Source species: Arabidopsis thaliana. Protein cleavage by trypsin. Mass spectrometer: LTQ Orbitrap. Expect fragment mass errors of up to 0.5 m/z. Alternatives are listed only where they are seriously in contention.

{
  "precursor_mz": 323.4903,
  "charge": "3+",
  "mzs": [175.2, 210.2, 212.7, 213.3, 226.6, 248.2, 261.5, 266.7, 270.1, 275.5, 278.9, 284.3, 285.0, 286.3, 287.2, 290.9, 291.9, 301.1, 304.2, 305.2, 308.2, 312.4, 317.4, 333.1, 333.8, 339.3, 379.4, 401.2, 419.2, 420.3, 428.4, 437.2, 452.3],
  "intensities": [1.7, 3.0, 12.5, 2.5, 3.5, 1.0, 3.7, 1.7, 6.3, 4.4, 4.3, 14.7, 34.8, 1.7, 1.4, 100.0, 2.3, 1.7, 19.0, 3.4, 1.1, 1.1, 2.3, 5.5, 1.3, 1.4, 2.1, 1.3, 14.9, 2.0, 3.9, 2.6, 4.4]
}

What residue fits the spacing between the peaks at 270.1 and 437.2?
The gap amounts to 167.1; the matching residue is serine (S) with phosphorylation at residue mass 167.0.

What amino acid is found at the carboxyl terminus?
The residue is arginine (R).

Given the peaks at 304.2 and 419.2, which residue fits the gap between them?
Difference 115.0, in line with aspartate (D) (residue mass 115.0).

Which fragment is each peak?
304.2 y2
419.2 y3
428.4 y6²⁺
270.1 b2
437.2 b3
333.1 b5²⁺
379.4 y6-H3PO4²⁺
452.3 b4-H3PO4
284.3 b5-H3PO4²⁺
290.9 p-H3PO4³⁺
420.3 y3+i

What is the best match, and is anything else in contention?
LRS[Phospho]LDER
Chance of being right: 0.99

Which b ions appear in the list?
b2, b3 and b5.

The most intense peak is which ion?
Assignment for m/z 290.9: p-H3PO4³⁺, i.e. the whole peptide after loss of phosphoric acid.

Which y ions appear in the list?
y2, y3 and y6.

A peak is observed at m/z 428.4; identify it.
m/z 428.4 is y6²⁺: the last 6 residues (RSLDER), charge 2+.